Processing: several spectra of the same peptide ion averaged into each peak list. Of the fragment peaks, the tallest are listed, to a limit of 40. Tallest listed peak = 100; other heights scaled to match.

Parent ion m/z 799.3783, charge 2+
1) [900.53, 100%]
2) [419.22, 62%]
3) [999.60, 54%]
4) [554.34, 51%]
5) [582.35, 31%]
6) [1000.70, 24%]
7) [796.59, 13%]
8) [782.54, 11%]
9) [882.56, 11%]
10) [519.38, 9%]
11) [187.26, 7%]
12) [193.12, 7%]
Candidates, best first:
- QYSGYVTTDEHLGK 0.60
Peaks accounted for: 900.53 y8 | 999.60 y9 | 187.26 y2-NH3 | 419.22 b4-NH3 | 782.54 b7-NH3 or y7-NH3 | 882.56 b8-H2O or y8-H2O | 1000.70 y9 13C

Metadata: The specimen is from Zea mays. Fragmentation by HCD. Fragment m/z values are accurate only to about 0.5.